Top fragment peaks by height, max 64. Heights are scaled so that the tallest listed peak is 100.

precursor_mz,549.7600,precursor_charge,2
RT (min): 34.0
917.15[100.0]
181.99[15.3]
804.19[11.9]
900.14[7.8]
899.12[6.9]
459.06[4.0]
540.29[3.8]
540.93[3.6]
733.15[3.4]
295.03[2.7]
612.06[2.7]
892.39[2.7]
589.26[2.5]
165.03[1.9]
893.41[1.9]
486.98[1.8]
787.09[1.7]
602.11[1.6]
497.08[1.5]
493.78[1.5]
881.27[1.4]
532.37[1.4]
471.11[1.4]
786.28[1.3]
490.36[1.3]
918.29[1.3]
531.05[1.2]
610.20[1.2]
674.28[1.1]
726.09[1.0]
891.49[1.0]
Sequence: TSLANDMAIY
Confidence in the match: 99%
PTMs: none
Molecular formula: C47H75N11O17S
Theoretical neutral mass: 1097.5063 Da
Precursor mass error: -0.8 ppm
Backbone bonds with an ion: 5 of 9
Precursor neutral mass: 1097.505 Da
Interpreted peaks:
181.99  y_1
295.03  y_2
459.06  a_5
497.08  y_4
602.11  b_6
612.06  y_5
733.15  b_7
804.19  b_8
892.39  y_8-H2O
893.41  y_8-H2O M+1
900.14  b_9-NH3
917.15  b_9
918.29  b_9 M+1

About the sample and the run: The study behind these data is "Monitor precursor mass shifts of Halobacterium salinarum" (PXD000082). Species listed for the study: Halobacterium salinarum and Homo sapiens. The study monitors systematic precursor mass shifts in high-resolution LC-MS/MS proteomics data, using tryptic digests of Halobacterium salinarum NRC-1 lysates, including a gas vesicle-depleted lysate, and human lung adenocarcinoma cell line lysates. This run is a gas vesicle-depleted lysate of H. salinarum NRC-1. Experimental condition: strain: NRC-1; material: gas vesicle-depleted cell lysate; medium: complex Halobacterium medium with trace metals (CM+). For digestion, trypsin was used. Spectra were acquired by CID fragmentation; the instrument was LTQ Orbitrap. Low-resolution MS/MS; allow 0.5 m/z on fragment masses.